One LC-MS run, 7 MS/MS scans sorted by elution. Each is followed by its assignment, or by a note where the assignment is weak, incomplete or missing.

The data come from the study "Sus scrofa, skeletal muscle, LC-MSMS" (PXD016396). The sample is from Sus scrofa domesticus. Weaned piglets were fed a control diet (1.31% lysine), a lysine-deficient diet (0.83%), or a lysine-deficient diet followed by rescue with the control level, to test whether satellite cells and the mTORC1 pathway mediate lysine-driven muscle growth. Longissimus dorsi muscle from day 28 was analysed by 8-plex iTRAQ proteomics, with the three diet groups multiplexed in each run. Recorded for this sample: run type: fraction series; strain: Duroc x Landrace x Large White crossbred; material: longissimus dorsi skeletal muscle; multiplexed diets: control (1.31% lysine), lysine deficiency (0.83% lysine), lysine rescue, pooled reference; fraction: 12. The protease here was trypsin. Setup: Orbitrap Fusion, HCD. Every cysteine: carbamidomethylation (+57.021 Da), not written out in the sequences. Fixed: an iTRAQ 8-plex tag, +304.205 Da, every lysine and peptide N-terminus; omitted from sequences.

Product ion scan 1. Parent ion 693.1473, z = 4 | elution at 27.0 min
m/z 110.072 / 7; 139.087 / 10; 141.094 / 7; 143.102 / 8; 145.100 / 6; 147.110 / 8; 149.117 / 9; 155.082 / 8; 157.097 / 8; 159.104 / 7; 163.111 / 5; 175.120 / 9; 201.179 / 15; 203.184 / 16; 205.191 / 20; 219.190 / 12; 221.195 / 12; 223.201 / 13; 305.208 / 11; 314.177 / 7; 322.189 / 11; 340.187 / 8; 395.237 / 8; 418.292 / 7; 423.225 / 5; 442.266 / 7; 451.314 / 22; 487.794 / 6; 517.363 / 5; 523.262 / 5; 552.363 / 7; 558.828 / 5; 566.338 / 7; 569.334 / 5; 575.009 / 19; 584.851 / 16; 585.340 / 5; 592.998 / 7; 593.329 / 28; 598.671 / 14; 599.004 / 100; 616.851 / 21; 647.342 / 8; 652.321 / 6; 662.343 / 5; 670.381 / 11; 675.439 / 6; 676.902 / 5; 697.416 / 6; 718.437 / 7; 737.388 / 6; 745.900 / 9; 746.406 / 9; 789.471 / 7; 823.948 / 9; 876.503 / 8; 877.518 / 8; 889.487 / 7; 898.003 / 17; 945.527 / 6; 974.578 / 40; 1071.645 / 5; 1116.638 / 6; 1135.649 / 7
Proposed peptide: TKYDRPGRPDPPEVTK with an M+1 precursor (prob. 0.70)
Annotation:
m/z 110.072 / 7 ?; 139.087 / 10 ?; 141.094 / 7 ?; 143.102 / 8 ?; 145.100 / 6 ?; 147.110 / 8 ?; 149.117 / 9 ?; 155.082 / 8 ?; 157.097 / 8 ?; 159.104 / 7 ?; 163.111 / 5 ?; 175.120 / 9 ?; 201.179 / 15 ?; 203.184 / 16 ?; 205.191 / 20 ?; 219.190 / 12 ?; 221.195 / 12 ?; 223.201 / 13 ?; 305.208 / 11 ?; 314.177 / 7 ?; 322.189 / 11 ?; 340.187 / 8 ?; 395.237 / 8 ?; 418.292 / 7 ?; 423.225 / 5 ?; 442.266 / 7 ?; 451.314 / 22 y1; 487.794 / 6 y6^2; 517.363 / 5 ?; 523.262 / 5 int PGRPD; 552.363 / 7 y2; 558.828 / 5 b4^2; 566.338 / 7 ?; 569.334 / 5 ?; 575.009 / 19 ?; 584.851 / 16 ?; 585.340 / 5 ?; 592.998 / 7 ?; 593.329 / 28 ?; 598.671 / 14 ?; 599.004 / 100 b10^3; 616.851 / 21 ?; 647.342 / 8 ?; 652.321 / 6 ?; 662.343 / 5 ?; 670.381 / 11 ?; 675.439 / 6 ?; 676.902 / 5 ?; 697.416 / 6 ?; 718.437 / 7 ?; 737.388 / 6 ?; 745.900 / 9 ?; 746.406 / 9 ?; 789.471 / 7 ?; 823.948 / 9 ?; 876.503 / 8 ?; 877.518 / 8 y5; 889.487 / 7 b10-17^2; 898.003 / 17 b10^2; 945.527 / 6 ?; 974.578 / 40 y6; 1071.645 / 5 ?; 1116.638 / 6 b4; 1135.649 / 7 ?

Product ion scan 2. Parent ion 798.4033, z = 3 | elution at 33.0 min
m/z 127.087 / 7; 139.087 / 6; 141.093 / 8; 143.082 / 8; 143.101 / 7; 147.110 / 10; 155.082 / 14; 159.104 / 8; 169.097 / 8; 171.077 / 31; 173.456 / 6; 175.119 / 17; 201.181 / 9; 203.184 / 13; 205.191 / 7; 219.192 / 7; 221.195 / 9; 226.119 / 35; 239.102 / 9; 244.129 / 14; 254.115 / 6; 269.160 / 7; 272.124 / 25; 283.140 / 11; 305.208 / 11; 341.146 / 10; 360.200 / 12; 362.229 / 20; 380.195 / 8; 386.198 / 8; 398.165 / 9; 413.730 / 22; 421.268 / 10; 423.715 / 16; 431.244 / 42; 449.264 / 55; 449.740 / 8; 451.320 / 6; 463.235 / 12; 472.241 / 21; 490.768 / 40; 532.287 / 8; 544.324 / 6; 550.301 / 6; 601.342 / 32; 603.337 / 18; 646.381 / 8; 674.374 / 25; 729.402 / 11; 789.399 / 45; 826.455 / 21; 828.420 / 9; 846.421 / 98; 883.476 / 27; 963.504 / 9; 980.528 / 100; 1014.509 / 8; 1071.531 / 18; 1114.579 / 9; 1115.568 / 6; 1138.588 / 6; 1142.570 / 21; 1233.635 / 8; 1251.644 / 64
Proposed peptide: GSPGADGPAGAP[Oxidation]GTPGPQGIAGQR (prob. 0.90)
Annotation:
m/z 127.087 / 7 int PG-28; 139.087 / 6 ?; 141.093 / 8 ?; 143.082 / 8 int P[Oxidation]G-28; 143.101 / 7 ?; 147.110 / 10 ?; 155.082 / 14 int PG; 159.104 / 8 ?; 169.097 / 8 int PA; 171.077 / 31 int P[Oxidation]G; 173.456 / 6 ?; 175.119 / 17 y1; 201.181 / 9 ?; 203.184 / 13 ?; 205.191 / 7 ?; 219.192 / 7 ?; 221.195 / 9 ?; 226.119 / 35 int PQ; 239.102 / 9 ?; 244.129 / 14 ?; 254.115 / 6 int P[Oxidation]GT-18; 269.160 / 7 ?; 272.124 / 25 int P[Oxidation]GT; 283.140 / 11 int GPQ; 305.208 / 11 ?; 341.146 / 10 int PGAD; 360.200 / 12 y3; 362.229 / 20 b1; 380.195 / 8 int PGPQ; 386.198 / 8 ?; 398.165 / 9 int PGADG; 413.730 / 22 y8^2; 421.268 / 10 a2; 423.715 / 16 ?; 431.244 / 42 y4; 449.264 / 55 b2; 449.740 / 8 ?; 451.320 / 6 ?; 463.235 / 12 ?; 472.241 / 21 ?; 490.768 / 40 y10^2; 532.287 / 8 y11-18^2; 544.324 / 6 y5; 550.301 / 6 int PGPQGI; 601.342 / 32 y6; 603.337 / 18 b4; 646.381 / 8 a5; 674.374 / 25 b5; 729.402 / 11 y7; 789.399 / 45 b6; 826.455 / 21 y8; 828.420 / 9 b7-18; 846.421 / 98 b7; 883.476 / 27 y9; 963.504 / 9 y10-17; 980.528 / 100 y10; 1014.509 / 8 b9; 1071.531 / 18 b10; 1114.579 / 9 a11; 1115.568 / 6 ?; 1138.588 / 6 y12; 1142.570 / 21 b11; 1233.635 / 8 y13-18; 1251.644 / 64 y13

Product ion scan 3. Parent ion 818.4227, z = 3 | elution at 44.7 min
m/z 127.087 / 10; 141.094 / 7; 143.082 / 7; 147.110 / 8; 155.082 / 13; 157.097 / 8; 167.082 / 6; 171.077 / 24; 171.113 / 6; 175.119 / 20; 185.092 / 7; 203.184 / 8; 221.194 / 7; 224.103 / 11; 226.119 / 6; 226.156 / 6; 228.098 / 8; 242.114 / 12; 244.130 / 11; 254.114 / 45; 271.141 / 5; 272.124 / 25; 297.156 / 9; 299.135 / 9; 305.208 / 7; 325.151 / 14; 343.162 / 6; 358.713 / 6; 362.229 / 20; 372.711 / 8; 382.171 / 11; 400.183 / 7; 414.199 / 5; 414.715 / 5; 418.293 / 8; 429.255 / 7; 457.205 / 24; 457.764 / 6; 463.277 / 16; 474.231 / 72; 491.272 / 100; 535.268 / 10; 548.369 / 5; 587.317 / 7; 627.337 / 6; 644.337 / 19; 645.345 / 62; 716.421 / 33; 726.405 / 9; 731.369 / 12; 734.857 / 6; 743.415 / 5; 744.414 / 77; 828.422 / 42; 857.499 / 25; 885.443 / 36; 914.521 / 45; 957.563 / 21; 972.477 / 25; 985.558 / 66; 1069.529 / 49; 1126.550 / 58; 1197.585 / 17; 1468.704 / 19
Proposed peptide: GEPGVLGAP[Oxidation]GTAGPSGPSGLP[Oxidation]GER (prob. 0.70)
Annotation:
m/z 127.087 / 10 int PG-28; 141.094 / 7 ?; 143.082 / 7 int P[Oxidation]G-28; 147.110 / 8 ?; 155.082 / 13 int PG; 157.097 / 8 int GV; 167.082 / 6 ?; 171.077 / 24 int P[Oxidation]G; 171.113 / 6 int LG; 175.119 / 20 y1; 185.092 / 7 int AP[Oxidation]; 203.184 / 8 ?; 221.194 / 7 ?; 224.103 / 11 ?; 226.119 / 6 int AGP; 226.156 / 6 ?; 228.098 / 8 ?; 242.114 / 12 int GAP[Oxidation]; 244.130 / 11 ?; 254.114 / 45 int P[Oxidation]GT-18; 271.141 / 5 ?; 272.124 / 25 int P[Oxidation]GT; 297.156 / 9 ?; 299.135 / 9 int GAP[Oxidation]G; 305.208 / 7 ?; 325.151 / 14 ?; 343.162 / 6 int AP[Oxidation]GT; 358.713 / 6 ?; 362.229 / 20 ?; 372.711 / 8 ?; 382.171 / 11 ?; 400.183 / 7 int P[Oxidation]GTAG; 414.199 / 5 ?; 414.715 / 5 y8^2; 418.293 / 8 ?; 429.255 / 7 ?; 457.205 / 24 y4-17; 457.764 / 6 ?; 463.277 / 16 a2; 474.231 / 72 y4; 491.272 / 100 b2; 535.268 / 10 y11^2; 548.369 / 5 ?; 587.317 / 7 y5; 627.337 / 6 b4-18; 644.337 / 19 y6; 645.345 / 62 b4; 716.421 / 33 a5; 726.405 / 9 b5-18; 731.369 / 12 y7; 734.857 / 6 y16^2; 743.415 / 5 ?; 744.414 / 77 b5; 828.422 / 42 y8; 857.499 / 25 b6; 885.443 / 36 y9; 914.521 / 45 b7; 957.563 / 21 a8; 972.477 / 25 y10; 985.558 / 66 b8; 1069.529 / 49 y11; 1126.550 / 58 y12; 1197.585 / 17 y13; 1468.704 / 19 y16

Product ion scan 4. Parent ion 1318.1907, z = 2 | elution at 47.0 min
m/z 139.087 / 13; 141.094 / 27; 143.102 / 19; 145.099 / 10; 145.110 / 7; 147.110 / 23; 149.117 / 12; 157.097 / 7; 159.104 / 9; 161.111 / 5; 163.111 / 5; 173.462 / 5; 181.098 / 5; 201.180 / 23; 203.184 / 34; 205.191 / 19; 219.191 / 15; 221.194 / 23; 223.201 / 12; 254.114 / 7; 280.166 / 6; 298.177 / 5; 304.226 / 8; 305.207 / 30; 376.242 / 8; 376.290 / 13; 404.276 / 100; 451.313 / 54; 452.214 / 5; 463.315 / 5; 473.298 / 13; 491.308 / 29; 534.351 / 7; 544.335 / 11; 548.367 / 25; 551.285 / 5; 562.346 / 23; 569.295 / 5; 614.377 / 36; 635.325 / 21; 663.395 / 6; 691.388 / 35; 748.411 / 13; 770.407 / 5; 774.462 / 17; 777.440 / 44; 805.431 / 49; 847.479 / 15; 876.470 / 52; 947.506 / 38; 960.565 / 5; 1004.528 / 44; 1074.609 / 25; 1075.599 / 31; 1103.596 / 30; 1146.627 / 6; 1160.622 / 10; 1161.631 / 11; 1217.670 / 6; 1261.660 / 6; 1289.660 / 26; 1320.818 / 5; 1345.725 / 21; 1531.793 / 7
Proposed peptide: VSAENAAGVGEPSSPTVYYK with an M+1 precursor (prob. 0.99)
Annotation:
m/z 139.087 / 13 ?; 141.094 / 27 ?; 143.102 / 19 ?; 145.099 / 10 ?; 145.110 / 7 ?; 147.110 / 23 ?; 149.117 / 12 ?; 157.097 / 7 int GV; 159.104 / 9 ?; 161.111 / 5 ?; 163.111 / 5 ?; 173.462 / 5 ?; 181.098 / 5 ?; 201.180 / 23 ?; 203.184 / 34 ?; 205.191 / 19 ?; 219.191 / 15 ?; 221.194 / 23 ?; 223.201 / 12 ?; 254.114 / 7 ?; 280.166 / 6 int PTV-18; 298.177 / 5 int PTV; 304.226 / 8 ?; 305.207 / 30 ?; 376.242 / 8 ?; 376.290 / 13 a1; 404.276 / 100 b1; 451.313 / 54 y1; 452.214 / 5 ?; 463.315 / 5 a2; 473.298 / 13 b2-18; 491.308 / 29 b2; 534.351 / 7 a3; 544.335 / 11 b3-18; 548.367 / 25 ?; 551.285 / 5 ?; 562.346 / 23 b3; 569.295 / 5 ?; 614.377 / 36 y2; 635.325 / 21 ?; 663.395 / 6 a4; 691.388 / 35 b4; 748.411 / 13 ?; 770.407 / 5 ?; 774.462 / 17 ?; 777.440 / 44 y3; 805.431 / 49 b5; 847.479 / 15 ?; 876.470 / 52 b6; 947.506 / 38 b7; 960.565 / 5 ?; 1004.528 / 44 b8; 1074.609 / 25 y6; 1075.599 / 31 a9; 1103.596 / 30 b9; 1146.627 / 6 ?; 1160.622 / 10 b10; 1161.631 / 11 y7; 1217.670 / 6 ?; 1261.660 / 6 a11; 1289.660 / 26 b11; 1320.818 / 5 ?; 1345.725 / 21 y9; 1531.793 / 7 y11

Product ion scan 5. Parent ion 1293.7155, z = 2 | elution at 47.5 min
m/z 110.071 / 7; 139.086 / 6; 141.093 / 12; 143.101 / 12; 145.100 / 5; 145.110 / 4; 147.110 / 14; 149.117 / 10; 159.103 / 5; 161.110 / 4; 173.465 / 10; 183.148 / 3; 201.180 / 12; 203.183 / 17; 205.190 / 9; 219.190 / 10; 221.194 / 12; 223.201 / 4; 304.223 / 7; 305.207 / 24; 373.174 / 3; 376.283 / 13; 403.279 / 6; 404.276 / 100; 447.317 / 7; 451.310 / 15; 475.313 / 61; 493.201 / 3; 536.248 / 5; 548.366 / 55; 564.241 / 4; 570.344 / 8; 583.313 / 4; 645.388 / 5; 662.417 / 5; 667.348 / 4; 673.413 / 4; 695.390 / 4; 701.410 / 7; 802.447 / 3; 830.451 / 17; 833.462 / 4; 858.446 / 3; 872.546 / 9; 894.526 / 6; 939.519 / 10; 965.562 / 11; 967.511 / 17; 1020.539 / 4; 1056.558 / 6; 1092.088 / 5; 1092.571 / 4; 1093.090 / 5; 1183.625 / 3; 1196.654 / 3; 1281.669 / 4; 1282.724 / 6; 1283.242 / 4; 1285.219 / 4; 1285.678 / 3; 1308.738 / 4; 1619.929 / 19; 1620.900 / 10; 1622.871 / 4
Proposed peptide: VAPEEHPTLLTEAPLNPK + a sodium ion in place of a proton (+21.982 Da) (site open) (prob. 0.90)
Annotation:
m/z 110.071 / 7 imm H; 139.086 / 6 ?; 141.093 / 12 ?; 143.101 / 12 ?; 145.100 / 5 ?; 145.110 / 4 ?; 147.110 / 14 ?; 149.117 / 10 ?; 159.103 / 5 ?; 161.110 / 4 ?; 173.465 / 10 ?; 183.148 / 3 ?; 201.180 / 12 ?; 203.183 / 17 ?; 205.190 / 9 ?; 219.190 / 10 ?; 221.194 / 12 ?; 223.201 / 4 ?; 304.223 / 7 ?; 305.207 / 24 ?; 373.174 / 3 ?; 376.283 / 13 a1; 403.279 / 6 ?; 404.276 / 100 b1; 447.317 / 7 a2; 451.310 / 15 y1; 475.313 / 61 b2; 493.201 / 3 int PEEH; 536.248 / 5 ?; 548.366 / 55 y2; 564.241 / 4 ?; 570.344 / 8 ?; 583.313 / 4 ?; 645.388 / 5 y3-17; 662.417 / 5 y3; 667.348 / 4 ?; 673.413 / 4 a4; 695.390 / 4 ?; 701.410 / 7 b4; 802.447 / 3 ?; 830.451 / 17 b5; 833.462 / 4 ?; 858.446 / 3 ?; 872.546 / 9 y5; 894.526 / 6 ?; 939.519 / 10 a6; 965.562 / 11 ?; 967.511 / 17 b6; 1020.539 / 4 ?; 1056.558 / 6 y16^2; 1092.088 / 5 y17^2; 1092.571 / 4 ?; 1093.090 / 5 ?; 1183.625 / 3 ?; 1196.654 / 3 ?; 1281.669 / 4 ?; 1282.724 / 6 ?; 1283.242 / 4 ?; 1285.219 / 4 prec-17^2; 1285.678 / 3 ?; 1308.738 / 4 y9; 1619.929 / 19 y12; 1620.900 / 10 ?; 1622.871 / 4 ?

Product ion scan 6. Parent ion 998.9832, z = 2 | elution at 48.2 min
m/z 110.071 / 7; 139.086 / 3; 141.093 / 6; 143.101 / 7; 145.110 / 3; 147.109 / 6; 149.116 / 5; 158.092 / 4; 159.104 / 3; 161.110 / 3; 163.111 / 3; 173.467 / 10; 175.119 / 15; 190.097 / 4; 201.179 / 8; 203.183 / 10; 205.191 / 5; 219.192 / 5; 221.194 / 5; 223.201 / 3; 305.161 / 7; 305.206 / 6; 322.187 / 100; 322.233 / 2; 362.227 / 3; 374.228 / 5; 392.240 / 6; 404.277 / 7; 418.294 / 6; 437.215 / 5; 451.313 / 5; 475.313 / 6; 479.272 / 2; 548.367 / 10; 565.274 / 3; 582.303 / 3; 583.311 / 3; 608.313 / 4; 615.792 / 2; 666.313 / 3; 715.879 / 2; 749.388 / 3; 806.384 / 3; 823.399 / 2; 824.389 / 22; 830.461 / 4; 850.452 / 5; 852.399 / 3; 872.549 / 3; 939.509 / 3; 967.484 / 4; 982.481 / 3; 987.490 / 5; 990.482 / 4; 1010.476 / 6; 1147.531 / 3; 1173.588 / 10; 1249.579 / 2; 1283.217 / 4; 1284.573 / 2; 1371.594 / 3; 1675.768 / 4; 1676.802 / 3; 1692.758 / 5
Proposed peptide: SSETDWHTAIQN[Deamidated]FR (prob. 0.99)
Annotation:
m/z 110.071 / 7 imm H; 139.086 / 3 ?; 141.093 / 6 ?; 143.101 / 7 ?; 145.110 / 3 ?; 147.109 / 6 ?; 149.116 / 5 ?; 158.092 / 4 y1-17; 159.104 / 3 ?; 161.110 / 3 ?; 163.111 / 3 ?; 173.467 / 10 ?; 175.119 / 15 y1; 190.097 / 4 ?; 201.179 / 8 ?; 203.183 / 10 ?; 205.191 / 5 ?; 219.192 / 5 ?; 221.194 / 5 ?; 223.201 / 3 ?; 305.161 / 7 y2-17; 305.206 / 6 ?; 322.187 / 100 y2; 322.233 / 2 ?; 362.227 / 3 ?; 374.228 / 5 ?; 392.240 / 6 b1; 404.277 / 7 ?; 418.294 / 6 ?; 437.215 / 5 y3; 451.313 / 5 ?; 475.313 / 6 ?; 479.272 / 2 b2; 548.367 / 10 ?; 565.274 / 3 y4; 582.303 / 3 ?; 583.311 / 3 ?; 608.313 / 4 b3; 615.792 / 2 b8-18^2; 666.313 / 3 ?; 715.879 / 2 ?; 749.388 / 3 y6; 806.384 / 3 b5-18; 823.399 / 2 ?; 824.389 / 22 b5; 830.461 / 4 ?; 850.452 / 5 y7; 852.399 / 3 ?; 872.549 / 3 ?; 939.509 / 3 ?; 967.484 / 4 ?; 982.481 / 3 a6; 987.490 / 5 y8; 990.482 / 4 prec-17^2; 1010.476 / 6 b6; 1147.531 / 3 b7; 1173.588 / 10 y9; 1249.579 / 2 ?; 1283.217 / 4 ?; 1284.573 / 2 ?; 1371.594 / 3 ?; 1675.768 / 4 b12; 1676.802 / 3 ?; 1692.758 / 5 ?

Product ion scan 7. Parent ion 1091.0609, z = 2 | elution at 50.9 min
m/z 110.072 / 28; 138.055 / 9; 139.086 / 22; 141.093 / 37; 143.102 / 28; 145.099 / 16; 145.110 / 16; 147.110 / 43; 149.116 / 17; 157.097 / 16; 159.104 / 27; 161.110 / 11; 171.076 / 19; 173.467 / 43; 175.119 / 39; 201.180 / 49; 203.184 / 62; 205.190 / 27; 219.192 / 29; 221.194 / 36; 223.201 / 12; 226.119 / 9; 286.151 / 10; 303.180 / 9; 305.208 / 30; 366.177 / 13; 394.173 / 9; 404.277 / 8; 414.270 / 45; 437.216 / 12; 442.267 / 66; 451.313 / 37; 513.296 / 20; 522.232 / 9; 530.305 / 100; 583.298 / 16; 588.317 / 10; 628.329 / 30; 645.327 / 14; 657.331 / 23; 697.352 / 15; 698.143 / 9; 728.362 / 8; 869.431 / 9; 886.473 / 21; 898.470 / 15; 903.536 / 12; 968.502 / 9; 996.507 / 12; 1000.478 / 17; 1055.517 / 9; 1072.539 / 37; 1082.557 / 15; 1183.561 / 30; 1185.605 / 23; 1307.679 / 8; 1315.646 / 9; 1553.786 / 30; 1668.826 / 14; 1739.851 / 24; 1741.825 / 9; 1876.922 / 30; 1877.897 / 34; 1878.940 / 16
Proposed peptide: HADSVAE[Dehydrated]LGEQIDNLQR (prob. 0.55); alternatively HADS[Dehydrated]VAELGEQIDNLQR (prob. 0.30)
Too few site-determining ions to place the modification firmly.
Annotation, taking the likeliest candidate:
m/z 110.072 / 28 imm H; 138.055 / 9 ?; 139.086 / 22 ?; 141.093 / 37 ?; 143.102 / 28 ?; 145.099 / 16 ?; 145.110 / 16 ?; 147.110 / 43 ?; 149.116 / 17 ?; 157.097 / 16 ?; 159.104 / 27 ?; 161.110 / 11 ?; 171.076 / 19 ?; 173.467 / 43 ?; 175.119 / 39 y1; 201.180 / 49 ?; 203.184 / 62 ?; 205.190 / 27 ?; 219.192 / 29 ?; 221.194 / 36 ?; 223.201 / 12 ?; 226.119 / 9 ?; 286.151 / 10 y2-17; 303.180 / 9 y2; 305.208 / 30 ?; 366.177 / 13 ?; 394.173 / 9 ?; 404.277 / 8 ?; 414.270 / 45 a1; 437.216 / 12 ?; 442.267 / 66 b1; 451.313 / 37 ?; 513.296 / 20 ?; 522.232 / 9 ?; 530.305 / 100 y4; 583.298 / 16 ?; 588.317 / 10 ?; 628.329 / 30 b3; 645.327 / 14 y5; 657.331 / 23 ?; 697.352 / 15 b4-18; 698.143 / 9 ?; 728.362 / 8 ?; 869.431 / 9 y7-17; 886.473 / 21 y7; 898.470 / 15 ?; 903.536 / 12 ?; 968.502 / 9 a7; 996.507 / 12 b7; 1000.478 / 17 ?; 1055.517 / 9 y9-17; 1072.539 / 37 y9; 1082.557 / 15 prec-17^2; 1183.561 / 30 ?; 1185.605 / 23 y10; 1307.679 / 8 ?; 1315.646 / 9 ?; 1553.786 / 30 y14; 1668.826 / 14 y15; 1739.851 / 24 y16; 1741.825 / 9 ?; 1876.922 / 30 ?; 1877.897 / 34 ?; 1878.940 / 16 b15